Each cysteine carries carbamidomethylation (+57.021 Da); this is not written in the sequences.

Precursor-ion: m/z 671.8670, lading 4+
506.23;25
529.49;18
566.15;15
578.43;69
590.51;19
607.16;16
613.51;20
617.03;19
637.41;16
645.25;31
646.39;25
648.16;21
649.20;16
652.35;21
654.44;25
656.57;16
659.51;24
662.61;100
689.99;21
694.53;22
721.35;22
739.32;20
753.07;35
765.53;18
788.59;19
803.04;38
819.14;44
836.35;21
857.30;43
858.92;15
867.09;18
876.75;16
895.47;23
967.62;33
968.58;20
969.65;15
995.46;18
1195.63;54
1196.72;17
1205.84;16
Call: TKEQASHLGGAVFSGAGN(deam)IAAATGLVKK (confidence 0.30); TKEQASHLGGAVFSGAGNIAAATGLVKK at M+1 (confidence 0.25); TKEQ(deam)ASHLGGAVFSGAGNIAAATGLVKK (confidence 0.05)
Observed mass: 2683.439 Da
Interpreted peaks for the first candidate:
506.23;25 (unassigned)
529.49;18 (unassigned)
566.15;15 (unassigned)
578.43;69 (y19^3+)
590.51;19 (b12^2+)
607.16;16 (unassigned)
613.51;20 (unassigned)
617.03;19 (unassigned)
637.41;16 (unassigned)
645.25;31 (y6 or b6)
646.39;25 (unassigned)
648.16;21 (unassigned)
649.20;16 (unassigned)
652.35;21 (unassigned)
654.44;25 (unassigned)
656.57;16 (unassigned)
659.51;24 (unassigned)
662.61;100 (unassigned)
689.99;21 (unassigned)
694.53;22 (unassigned)
721.35;22 (unassigned)
739.32;20 (unassigned)
753.07;35 (y16^2+)
765.53;18 (unassigned)
788.59;19 (unassigned)
803.04;38 (y17^2+)
819.14;44 (y26^3+)
836.35;21 (unassigned)
857.30;43 (b18^2+)
858.92;15 (unassigned)
867.09;18 (y19^2+)
876.75;16 (unassigned)
895.47;23 (b8 or y20^2+)
967.62;33 (unassigned)
968.58;20 (unassigned)
969.65;15 (unassigned)
995.46;18 (unassigned)
1195.63;54 (unassigned)
1196.72;17 (unassigned)
1205.84;16 (b26^2+)

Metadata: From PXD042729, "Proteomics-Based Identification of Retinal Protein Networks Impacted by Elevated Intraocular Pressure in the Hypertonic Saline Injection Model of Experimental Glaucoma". This sample is of Rattus norvegicus origin. Experimental condition: strain: Brown Norway; material: retina; health: ocular hypertension; treatment: hypertonic saline episcleral vein injection; time: 3 weeks after ocular hypertension. Digestion enzyme: trypsin. MS instrument: LTQ Orbitrap Velos. Fragment tolerance: 0.5 m/z.